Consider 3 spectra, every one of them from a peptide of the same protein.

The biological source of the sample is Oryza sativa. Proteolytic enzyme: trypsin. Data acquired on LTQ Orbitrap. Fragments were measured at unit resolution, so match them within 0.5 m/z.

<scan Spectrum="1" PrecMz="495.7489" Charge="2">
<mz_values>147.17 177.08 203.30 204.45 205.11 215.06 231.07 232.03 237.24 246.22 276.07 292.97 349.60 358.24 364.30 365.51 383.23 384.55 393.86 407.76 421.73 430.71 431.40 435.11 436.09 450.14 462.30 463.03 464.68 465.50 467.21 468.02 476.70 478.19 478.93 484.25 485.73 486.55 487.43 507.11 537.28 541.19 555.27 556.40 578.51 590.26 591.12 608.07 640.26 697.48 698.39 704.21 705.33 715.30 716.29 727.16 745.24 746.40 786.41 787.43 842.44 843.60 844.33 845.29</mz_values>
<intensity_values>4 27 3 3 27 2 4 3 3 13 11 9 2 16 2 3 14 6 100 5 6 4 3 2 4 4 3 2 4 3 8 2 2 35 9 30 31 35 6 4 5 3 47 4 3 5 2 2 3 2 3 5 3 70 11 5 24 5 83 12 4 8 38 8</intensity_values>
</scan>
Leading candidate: GFAC[+57.0215]ATHVK (high)
Fragment assignments: 147.17 y1, 177.08 a2, 205.11 b2, 246.22 y2, 276.07 b3, 358.24 y6++, 383.23 y3, 393.86 y7++, 436.09 b4, 467.21 y4-NH3 or y8++, 484.25 y4, 486.55 parent-H2O++, 507.11 b5, 537.28 y5-H2O, 555.27 y5, 556.40 y5 13C, 590.26 b6-H2O, 591.12 b6-H2O 13C, 698.39 y6-NH3, 715.30 y6, 716.29 y6 13C, 727.16 b7-H2O, 745.24 b7, 746.40 b7 13C, 786.41 y7, 787.43 y7 13C, 844.33 b8, 845.29 b8 13C

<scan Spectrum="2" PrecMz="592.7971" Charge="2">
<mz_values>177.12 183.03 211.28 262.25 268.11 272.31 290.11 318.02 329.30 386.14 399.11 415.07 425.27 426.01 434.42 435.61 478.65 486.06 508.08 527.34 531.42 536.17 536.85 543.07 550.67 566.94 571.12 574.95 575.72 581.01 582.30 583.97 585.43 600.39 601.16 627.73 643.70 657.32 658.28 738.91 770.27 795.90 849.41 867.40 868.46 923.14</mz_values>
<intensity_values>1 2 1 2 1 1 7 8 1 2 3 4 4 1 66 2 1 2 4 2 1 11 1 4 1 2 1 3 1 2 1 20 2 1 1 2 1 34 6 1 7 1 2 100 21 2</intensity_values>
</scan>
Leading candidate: [+42.0106]-AGFPLGGGSHSR (high)
Fragment assignments: 290.11 a3, 318.02 b3, 399.11 y3, 415.07 b4, 425.27 y9-H2O++, 434.42 y9++, 536.17 y11++, 543.07 y5, 583.97 parent-H2O++, 657.32 y7, 658.28 y7 13C, 770.27 y8, 849.41 y9-H2O, 867.40 y9, 868.46 y9 13C, 923.14 b10

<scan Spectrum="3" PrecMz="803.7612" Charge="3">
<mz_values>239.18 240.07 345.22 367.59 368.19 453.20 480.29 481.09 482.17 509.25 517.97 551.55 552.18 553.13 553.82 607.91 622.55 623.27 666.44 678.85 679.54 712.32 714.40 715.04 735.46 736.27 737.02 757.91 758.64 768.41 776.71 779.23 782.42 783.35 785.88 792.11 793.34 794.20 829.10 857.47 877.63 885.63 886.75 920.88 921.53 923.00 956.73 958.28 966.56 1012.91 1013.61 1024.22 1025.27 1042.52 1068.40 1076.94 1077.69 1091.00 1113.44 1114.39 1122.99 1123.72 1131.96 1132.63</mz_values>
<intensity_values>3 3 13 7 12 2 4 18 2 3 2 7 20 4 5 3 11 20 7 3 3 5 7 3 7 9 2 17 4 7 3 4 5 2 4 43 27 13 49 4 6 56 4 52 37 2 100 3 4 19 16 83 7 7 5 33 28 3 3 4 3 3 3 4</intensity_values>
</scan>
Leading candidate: QQQLAALAASAAATAGGAGPSRDPTK (high)
Fragment assignments: 239.18 b2-H2O, 345.22 y3, 368.19 b3-NH3, 480.29 b4-H2O, 481.09 b4-NH3, 482.17 b4-NH3 13C, 552.18 b5-NH3, 553.13 b5-NH3 13C, 607.91 y13++, 623.27 b6-NH3, 678.85 y15++, 714.40 y16++, 735.46 b7-H2O, 736.27 b7-NH3, 757.91 y17++, 782.42 y7-H2O, 783.35 y7-H2O 13C, 829.10 y19++, 857.47 y8, 885.63 y20++, 920.88 y21++, 956.73 y22++, 1012.91 y23++, 1024.22 b23-H2O++, 1042.52 y11, 1076.94 y24++, 1113.44 y12

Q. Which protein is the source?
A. Protein SHORT INTERNODES 1 (SHI1, Q652K4).

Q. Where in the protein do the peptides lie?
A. AGFPLGGGSHSR (2-13), GFACATHVK (121-129), QQQLAALAASAAATAGGAGPSRDPTK (142-167).

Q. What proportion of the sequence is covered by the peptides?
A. Residues covered: 47; residues in the protein: 315; coverage: 15%.